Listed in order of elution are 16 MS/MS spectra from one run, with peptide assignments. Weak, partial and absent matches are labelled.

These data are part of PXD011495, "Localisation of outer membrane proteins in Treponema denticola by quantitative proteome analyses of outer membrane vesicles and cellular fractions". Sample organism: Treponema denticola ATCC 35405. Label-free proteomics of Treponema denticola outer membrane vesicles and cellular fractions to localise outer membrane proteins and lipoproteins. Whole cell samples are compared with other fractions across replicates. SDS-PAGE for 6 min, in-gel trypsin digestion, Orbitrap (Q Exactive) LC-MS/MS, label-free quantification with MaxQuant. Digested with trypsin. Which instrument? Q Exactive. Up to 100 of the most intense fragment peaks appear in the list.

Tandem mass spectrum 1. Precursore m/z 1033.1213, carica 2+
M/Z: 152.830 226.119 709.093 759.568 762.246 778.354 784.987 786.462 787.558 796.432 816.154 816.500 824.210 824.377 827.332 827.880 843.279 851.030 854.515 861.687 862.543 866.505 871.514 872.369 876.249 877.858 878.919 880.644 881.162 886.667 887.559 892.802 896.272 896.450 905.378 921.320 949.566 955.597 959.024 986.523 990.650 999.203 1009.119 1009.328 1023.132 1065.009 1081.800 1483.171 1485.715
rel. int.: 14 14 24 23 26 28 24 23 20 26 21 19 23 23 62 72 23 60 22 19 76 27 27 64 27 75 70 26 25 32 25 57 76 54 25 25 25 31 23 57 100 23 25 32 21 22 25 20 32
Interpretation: unidentified

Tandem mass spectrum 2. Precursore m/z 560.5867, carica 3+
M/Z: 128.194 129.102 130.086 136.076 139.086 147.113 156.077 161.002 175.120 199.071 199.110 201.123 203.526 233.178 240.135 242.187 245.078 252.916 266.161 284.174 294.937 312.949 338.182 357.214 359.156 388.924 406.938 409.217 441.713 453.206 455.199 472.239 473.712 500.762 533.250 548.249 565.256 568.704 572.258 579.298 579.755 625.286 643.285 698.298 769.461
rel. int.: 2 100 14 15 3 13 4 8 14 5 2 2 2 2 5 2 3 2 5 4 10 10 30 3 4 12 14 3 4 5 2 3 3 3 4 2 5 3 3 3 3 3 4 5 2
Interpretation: unidentified

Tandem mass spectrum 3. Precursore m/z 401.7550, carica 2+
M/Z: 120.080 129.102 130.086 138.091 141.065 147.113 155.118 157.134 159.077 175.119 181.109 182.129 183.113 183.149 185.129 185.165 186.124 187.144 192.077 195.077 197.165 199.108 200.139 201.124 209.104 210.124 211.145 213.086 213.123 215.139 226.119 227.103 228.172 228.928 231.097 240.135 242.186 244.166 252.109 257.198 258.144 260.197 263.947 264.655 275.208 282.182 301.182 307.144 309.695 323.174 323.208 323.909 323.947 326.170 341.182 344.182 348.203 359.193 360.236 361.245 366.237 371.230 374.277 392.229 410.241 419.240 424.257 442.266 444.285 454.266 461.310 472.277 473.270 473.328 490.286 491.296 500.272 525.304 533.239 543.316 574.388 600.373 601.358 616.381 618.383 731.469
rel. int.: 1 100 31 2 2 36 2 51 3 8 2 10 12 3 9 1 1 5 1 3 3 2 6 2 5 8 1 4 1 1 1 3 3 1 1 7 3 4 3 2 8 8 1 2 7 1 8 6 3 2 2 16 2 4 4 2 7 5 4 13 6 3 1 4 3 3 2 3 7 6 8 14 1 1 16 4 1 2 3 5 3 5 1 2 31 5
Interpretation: ALKETIK (95%)
Fragment annotation: y1+ 147.113 | y2+ 260.197 | y3+ 361.245 | y4+ 490.286 | y5+ 618.383 | y5++ 309.695 | y6+ 731.469 | y6++ 366.237 | b2+ 185.129 | b4+ 442.266 | b5+ 543.316 | y1-H2O+ 129.102 | y1-NH3+ 130.086 | y2-H2O+ 242.186 | y4-H2O+ 472.277 | y5-H2O+ 600.373 | y5-NH3+ 601.358 | y5-NH3++ 301.182 | b4-H2O+ 424.257 | b4-NH3++ 213.123 | b5-H2O+ 525.304 | a2+ 157.134 | TI-CO internal 187.144 | ET-H2O internal 213.086 | TI internal 215.139 | ET internal 231.097 | KE-H2O internal 240.135 | KE internal 258.144 | ETI-H2O internal 326.170 | KET-H2O internal 341.182 | ETI internal 344.182 | KET internal 359.193 | LKE internal 371.230

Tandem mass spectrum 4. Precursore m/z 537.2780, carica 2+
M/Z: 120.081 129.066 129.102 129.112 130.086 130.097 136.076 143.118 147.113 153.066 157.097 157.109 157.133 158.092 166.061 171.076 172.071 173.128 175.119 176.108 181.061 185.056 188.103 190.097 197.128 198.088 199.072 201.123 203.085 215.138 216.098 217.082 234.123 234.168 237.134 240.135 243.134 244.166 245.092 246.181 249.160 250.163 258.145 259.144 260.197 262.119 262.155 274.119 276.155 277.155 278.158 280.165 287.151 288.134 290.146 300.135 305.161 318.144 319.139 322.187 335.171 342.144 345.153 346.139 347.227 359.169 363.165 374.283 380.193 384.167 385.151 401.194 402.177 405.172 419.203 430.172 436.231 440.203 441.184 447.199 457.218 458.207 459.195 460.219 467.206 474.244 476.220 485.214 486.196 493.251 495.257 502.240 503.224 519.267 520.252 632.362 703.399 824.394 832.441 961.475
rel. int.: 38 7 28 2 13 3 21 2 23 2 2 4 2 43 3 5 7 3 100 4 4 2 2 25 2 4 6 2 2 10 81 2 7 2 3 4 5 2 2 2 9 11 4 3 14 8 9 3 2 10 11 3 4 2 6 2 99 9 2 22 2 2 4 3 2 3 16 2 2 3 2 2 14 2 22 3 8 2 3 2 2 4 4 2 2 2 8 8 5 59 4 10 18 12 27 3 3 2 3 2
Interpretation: not identified

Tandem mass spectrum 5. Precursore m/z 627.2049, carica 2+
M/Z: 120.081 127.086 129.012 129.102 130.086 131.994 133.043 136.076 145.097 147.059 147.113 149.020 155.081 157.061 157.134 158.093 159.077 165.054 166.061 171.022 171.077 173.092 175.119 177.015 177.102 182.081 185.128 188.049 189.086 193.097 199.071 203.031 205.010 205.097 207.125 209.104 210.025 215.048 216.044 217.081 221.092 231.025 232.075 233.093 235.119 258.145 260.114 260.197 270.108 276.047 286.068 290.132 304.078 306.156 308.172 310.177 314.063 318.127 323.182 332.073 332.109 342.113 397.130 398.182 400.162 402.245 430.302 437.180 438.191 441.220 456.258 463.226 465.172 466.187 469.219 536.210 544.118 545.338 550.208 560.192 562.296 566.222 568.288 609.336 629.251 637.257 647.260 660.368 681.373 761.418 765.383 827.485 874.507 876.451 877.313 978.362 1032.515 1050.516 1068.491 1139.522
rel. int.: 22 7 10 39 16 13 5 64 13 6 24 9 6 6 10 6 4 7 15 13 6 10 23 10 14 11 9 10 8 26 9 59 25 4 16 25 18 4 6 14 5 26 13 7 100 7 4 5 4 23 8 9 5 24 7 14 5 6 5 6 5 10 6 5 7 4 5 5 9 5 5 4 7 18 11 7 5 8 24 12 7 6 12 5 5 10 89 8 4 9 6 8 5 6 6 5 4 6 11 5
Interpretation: no peptide assigned

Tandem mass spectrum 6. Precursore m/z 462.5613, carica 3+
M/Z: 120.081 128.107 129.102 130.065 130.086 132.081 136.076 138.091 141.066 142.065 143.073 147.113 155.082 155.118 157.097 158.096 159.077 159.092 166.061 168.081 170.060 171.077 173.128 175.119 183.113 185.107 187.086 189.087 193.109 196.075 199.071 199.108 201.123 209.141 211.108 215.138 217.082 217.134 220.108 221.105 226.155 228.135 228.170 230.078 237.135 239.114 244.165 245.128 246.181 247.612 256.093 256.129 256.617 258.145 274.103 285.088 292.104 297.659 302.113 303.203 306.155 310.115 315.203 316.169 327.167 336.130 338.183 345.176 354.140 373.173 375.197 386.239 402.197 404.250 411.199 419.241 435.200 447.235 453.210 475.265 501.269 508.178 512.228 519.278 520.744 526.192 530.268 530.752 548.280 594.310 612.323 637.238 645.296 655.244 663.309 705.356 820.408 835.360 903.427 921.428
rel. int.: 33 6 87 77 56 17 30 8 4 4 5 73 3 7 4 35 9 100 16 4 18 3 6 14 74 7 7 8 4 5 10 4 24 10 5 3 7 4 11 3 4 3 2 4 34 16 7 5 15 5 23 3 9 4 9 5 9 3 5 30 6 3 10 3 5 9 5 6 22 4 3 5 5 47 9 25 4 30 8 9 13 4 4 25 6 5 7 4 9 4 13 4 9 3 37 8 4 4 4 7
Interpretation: EVVHTDWDTGVK (99%)
Fragment annotation: y1+ 147.113 | y2+ 246.181 | y3+ 303.203 | y4+ 404.250 | y5+ 519.278 | y6+ 705.356 | y8+ 921.428 | y1-H2O+ 129.102 | y1-NH3+ 130.086 | y2-H2O+ 228.170 | y4-H2O+ 386.239 | y5-H2O+ 501.269 | y8-H2O+ 903.427 | y9-H2O++ 520.744 | b2-H2O+ 211.108 | b4-H2O+ 447.235 | b5-H2O+ 548.280 | b6-H2O+ 663.309 | a2+ 201.123 | DTG-H2O internal 256.093 | TGV internal 258.145 | DTG internal 274.103 | HTD-H2O internal 336.130 | VHT internal 338.183 | HTD internal 354.140 | DTGV internal 373.173 | VHTD internal 453.210 | imm W 159.092

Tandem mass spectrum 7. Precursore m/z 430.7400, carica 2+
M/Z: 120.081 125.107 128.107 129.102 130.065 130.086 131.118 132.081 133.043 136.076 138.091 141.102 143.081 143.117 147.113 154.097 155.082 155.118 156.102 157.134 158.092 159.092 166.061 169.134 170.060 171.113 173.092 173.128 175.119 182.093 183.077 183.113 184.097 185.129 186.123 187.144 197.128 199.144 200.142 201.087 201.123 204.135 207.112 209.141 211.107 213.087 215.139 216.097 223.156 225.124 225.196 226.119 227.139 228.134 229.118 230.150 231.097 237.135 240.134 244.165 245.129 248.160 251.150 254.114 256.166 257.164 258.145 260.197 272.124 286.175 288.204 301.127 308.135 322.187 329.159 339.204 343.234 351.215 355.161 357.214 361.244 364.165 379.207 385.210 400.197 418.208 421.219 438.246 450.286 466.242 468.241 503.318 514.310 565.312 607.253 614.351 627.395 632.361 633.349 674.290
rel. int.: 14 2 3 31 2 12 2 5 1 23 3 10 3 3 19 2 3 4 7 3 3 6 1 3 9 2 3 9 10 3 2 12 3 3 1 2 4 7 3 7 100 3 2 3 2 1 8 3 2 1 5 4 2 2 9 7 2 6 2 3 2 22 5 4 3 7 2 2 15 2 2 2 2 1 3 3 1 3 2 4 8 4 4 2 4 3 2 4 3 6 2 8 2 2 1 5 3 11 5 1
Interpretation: DLEAALTK (70%); alternatively another sequence or form (30%)
Fragment annotation: y1+ 147.113 | y2+ 248.160 | y3+ 361.244 | y5+ 503.318 | y6+ 632.361 | b2+ 229.118 | y1-H2O+ 129.102 | y1-NH3+ 130.086 | y2-H2O+ 230.150 | y3-H2O+ 343.234 | y6-H2O+ 614.351 | b2-H2O+ 211.107 | a2+ 201.123 | EAA-H2O internal 254.114 | AAL internal 256.166 | EAA internal 272.124 | ALT internal 286.175 | AALT internal 357.214 | LEAA internal 385.210

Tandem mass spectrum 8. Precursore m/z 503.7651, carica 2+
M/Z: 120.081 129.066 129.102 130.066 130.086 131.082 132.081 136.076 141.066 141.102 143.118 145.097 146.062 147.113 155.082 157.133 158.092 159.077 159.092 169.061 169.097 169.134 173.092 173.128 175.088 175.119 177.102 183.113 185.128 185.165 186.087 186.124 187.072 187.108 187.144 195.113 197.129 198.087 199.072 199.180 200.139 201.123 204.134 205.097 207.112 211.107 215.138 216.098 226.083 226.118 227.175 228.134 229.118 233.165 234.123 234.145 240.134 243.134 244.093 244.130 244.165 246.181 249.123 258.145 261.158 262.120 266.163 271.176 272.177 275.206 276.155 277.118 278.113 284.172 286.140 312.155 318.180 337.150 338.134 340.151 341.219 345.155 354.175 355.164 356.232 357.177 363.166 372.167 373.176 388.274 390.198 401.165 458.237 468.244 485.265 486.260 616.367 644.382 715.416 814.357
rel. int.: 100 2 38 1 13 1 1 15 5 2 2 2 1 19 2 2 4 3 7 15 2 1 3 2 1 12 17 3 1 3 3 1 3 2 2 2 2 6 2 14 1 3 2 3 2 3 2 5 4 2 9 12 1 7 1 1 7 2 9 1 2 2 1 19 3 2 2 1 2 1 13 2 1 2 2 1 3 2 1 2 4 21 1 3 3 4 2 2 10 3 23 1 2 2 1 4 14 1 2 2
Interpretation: EGGFILNEK (85%); alternatively another sequence or form (15%)
Fragment annotation: y1+ 147.113 | y2+ 276.155 | y3+ 390.198 | y5+ 616.367 | b2+ 187.072 | b3+ 244.093 | y1-H2O+ 129.102 | y1-NH3+ 130.086 | y2-H2O+ 258.145 | y3-NH3+ 373.176 | y4-NH3+ 486.260 | b2-H2O+ 169.061 | b3-H2O+ 226.083 | a2+ 159.077 | a3+ 216.098 | GF-CO internal 177.102 | IL-CO internal 199.180 | LN-CO internal 200.139 | GF internal 205.097 | IL internal 227.175 | LN internal 228.134 | FI-CO internal 233.165 | FI internal 261.158 | GGF internal 262.120 | GFI internal 318.180 | ILN internal 341.219 | LNE internal 357.177 | imm F 120.081

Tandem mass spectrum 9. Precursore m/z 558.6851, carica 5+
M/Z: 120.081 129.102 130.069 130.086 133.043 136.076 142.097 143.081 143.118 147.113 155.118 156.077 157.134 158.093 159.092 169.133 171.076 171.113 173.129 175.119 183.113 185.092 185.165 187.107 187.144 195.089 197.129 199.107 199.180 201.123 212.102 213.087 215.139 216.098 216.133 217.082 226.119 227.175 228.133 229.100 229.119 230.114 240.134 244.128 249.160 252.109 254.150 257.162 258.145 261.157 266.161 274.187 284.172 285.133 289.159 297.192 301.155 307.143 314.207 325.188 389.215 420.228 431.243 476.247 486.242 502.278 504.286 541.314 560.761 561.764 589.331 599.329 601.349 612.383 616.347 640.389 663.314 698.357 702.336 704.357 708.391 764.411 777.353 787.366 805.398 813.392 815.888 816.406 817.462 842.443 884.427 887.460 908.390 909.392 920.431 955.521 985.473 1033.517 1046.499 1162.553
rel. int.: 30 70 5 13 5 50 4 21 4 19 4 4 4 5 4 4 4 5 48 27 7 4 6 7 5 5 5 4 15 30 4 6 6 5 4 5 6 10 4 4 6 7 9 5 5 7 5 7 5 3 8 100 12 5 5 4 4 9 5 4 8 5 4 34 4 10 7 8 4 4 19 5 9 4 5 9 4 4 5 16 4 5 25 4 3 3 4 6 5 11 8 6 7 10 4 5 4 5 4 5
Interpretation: AASLLLNHGYDESKKESELDISDVR (99%)
Fragment annotation: y1+ 175.119 | y2+ 274.187 | y3+ 389.215 | y4+ 476.247 | y5+ 589.331 | y6+ 704.357 | y9+ 1033.517 | y10+ 1162.553 | y17++ 985.473 | y21+++ 816.406 | b2+ 143.081 | b3+ 230.114 | y1-NH3+ 158.093 | y2-NH3+ 257.162 | b3-H2O+ 212.102 | b4-H2O+ 325.188 | SLL internal 314.207 | imm Y 136.076

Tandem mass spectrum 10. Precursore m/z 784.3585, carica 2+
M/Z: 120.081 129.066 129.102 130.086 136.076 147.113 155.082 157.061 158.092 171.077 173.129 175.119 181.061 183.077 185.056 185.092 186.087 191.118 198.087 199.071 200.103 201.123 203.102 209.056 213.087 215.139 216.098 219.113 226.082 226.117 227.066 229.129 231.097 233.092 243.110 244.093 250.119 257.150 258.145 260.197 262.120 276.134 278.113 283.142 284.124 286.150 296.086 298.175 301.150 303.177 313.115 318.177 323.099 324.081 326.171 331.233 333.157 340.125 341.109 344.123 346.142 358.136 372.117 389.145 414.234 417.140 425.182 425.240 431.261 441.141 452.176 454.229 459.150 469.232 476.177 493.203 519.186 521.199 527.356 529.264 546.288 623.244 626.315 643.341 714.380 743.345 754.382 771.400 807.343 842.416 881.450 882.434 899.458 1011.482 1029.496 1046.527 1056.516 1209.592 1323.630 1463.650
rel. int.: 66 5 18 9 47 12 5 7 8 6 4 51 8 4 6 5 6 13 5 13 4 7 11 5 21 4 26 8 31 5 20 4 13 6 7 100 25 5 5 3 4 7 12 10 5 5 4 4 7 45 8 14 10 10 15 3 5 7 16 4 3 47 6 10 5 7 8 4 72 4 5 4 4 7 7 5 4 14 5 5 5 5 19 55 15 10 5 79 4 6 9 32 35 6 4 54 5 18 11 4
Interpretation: unidentified

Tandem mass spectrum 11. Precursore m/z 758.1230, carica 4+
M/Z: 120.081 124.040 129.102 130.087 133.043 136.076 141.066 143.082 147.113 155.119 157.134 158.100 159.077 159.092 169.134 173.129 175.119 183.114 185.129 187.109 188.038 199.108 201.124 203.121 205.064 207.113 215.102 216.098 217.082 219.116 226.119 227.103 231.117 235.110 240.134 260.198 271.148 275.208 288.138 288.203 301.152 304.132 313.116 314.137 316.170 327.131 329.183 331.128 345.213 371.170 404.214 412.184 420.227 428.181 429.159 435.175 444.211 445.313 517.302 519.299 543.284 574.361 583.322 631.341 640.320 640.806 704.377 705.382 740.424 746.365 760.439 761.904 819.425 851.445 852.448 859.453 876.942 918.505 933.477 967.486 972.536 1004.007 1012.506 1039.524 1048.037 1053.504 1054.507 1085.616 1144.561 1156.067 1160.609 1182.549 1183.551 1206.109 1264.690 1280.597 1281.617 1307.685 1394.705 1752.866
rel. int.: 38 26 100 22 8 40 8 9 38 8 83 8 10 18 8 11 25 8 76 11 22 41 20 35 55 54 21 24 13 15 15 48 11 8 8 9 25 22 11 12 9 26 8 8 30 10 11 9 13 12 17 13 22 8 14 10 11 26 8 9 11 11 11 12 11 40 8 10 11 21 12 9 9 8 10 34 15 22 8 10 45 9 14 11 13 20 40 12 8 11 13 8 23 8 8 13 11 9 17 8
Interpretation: no peptide assigned

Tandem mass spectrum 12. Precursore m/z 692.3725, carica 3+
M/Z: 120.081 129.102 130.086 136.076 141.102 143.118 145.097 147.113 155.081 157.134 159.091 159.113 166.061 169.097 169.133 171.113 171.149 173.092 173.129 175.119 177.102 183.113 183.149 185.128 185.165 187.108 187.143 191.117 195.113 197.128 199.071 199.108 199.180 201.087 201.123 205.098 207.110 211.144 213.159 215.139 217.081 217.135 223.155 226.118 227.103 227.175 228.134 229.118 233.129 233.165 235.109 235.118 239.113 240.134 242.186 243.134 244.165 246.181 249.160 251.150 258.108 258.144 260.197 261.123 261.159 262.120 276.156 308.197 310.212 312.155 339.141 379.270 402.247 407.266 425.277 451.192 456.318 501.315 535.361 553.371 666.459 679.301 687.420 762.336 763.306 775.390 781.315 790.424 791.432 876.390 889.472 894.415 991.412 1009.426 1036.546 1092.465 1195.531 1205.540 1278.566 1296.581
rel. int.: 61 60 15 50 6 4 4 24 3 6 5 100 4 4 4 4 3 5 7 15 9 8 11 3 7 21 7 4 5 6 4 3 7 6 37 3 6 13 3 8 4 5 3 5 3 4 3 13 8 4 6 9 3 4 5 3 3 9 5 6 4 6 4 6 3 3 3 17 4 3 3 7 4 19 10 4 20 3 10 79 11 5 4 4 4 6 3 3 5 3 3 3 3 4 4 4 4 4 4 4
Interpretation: SVENSPHTDLDTIIPPLVK (90%)
Fragment annotation: y1+ 147.113 | y2+ 246.181 | y4+ 456.318 | y5+ 553.371 | y6+ 666.459 | b2+ 187.108 | b11+ 1195.531 | b12+ 1296.581 | y1-H2O+ 129.102 | y1-NH3+ 130.086 | b2-H2O+ 169.097 | b12-H2O+ 1278.566 | a2+ 159.113 | IPP internal 308.197 | PLV internal 310.212 | PPLV internal 407.266 | TIIP internal 425.277 | PHTD internal 451.192 | PHTDLD internal 679.301

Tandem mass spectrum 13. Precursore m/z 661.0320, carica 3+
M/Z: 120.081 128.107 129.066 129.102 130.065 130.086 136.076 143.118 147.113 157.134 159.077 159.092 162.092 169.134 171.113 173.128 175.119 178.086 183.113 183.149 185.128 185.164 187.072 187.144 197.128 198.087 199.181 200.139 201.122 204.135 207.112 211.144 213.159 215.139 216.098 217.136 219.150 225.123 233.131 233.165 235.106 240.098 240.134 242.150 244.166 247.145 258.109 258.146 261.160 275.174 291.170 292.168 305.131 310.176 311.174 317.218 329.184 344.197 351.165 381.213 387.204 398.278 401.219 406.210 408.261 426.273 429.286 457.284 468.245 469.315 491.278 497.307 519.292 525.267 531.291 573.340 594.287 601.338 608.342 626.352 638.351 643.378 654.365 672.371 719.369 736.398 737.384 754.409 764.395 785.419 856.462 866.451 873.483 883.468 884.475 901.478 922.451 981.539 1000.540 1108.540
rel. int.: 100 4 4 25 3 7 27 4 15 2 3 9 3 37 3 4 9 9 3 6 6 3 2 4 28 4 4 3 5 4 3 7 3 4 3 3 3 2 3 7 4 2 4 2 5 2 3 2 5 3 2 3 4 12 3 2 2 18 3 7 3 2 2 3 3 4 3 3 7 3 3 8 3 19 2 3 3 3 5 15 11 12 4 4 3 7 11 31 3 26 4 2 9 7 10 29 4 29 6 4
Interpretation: unassigned

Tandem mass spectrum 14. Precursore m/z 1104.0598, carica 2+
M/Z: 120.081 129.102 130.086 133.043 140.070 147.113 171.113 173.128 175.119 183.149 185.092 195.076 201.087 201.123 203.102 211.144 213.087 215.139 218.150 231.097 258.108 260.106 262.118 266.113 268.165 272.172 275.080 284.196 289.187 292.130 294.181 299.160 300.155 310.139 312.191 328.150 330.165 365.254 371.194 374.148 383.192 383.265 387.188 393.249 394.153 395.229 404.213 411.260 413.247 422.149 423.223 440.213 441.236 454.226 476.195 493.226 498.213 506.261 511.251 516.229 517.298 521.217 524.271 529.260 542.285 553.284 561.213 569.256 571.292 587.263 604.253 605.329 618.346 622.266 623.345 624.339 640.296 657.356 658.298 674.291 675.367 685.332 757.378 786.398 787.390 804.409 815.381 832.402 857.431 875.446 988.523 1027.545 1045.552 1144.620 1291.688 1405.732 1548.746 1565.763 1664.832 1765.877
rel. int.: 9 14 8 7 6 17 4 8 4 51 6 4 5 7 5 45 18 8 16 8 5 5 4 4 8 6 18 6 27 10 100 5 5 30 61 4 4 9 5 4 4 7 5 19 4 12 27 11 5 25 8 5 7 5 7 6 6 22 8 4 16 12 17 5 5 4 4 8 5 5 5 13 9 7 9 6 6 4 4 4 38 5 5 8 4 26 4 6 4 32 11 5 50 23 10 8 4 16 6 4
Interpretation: none found

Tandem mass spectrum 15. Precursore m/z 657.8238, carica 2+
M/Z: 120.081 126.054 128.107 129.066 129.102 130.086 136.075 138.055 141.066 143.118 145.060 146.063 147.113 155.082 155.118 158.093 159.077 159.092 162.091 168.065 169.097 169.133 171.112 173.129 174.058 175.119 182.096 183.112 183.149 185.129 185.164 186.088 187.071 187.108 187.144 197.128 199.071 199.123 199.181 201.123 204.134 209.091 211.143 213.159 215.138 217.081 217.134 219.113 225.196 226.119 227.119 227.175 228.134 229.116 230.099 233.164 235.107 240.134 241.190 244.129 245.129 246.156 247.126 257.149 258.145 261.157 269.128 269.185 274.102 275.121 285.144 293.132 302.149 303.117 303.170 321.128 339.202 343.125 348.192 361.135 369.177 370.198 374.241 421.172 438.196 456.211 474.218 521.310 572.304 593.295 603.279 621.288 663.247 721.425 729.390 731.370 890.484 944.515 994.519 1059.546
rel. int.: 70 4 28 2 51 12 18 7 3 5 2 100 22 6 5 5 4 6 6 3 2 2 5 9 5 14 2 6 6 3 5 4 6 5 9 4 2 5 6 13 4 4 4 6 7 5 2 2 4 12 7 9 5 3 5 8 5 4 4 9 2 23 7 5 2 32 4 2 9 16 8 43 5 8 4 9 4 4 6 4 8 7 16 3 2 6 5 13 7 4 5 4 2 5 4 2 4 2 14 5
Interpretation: unassigned

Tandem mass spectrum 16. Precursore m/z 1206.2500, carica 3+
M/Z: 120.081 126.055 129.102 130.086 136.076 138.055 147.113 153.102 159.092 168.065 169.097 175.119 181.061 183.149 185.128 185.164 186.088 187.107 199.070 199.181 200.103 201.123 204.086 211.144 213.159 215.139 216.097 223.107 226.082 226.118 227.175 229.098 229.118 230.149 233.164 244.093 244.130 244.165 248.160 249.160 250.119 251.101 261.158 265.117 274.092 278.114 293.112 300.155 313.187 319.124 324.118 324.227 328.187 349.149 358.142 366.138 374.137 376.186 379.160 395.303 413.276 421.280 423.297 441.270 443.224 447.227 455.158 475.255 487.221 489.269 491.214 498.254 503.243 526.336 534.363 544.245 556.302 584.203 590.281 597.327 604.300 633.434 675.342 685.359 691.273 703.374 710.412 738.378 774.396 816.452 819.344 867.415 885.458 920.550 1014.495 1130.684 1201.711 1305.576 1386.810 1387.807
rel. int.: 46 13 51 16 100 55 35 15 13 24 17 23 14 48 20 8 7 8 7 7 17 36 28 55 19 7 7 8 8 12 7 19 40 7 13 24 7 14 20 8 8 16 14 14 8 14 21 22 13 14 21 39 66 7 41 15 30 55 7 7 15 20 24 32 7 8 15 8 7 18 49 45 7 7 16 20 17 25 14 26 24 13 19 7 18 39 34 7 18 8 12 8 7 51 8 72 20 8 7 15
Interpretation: no confident match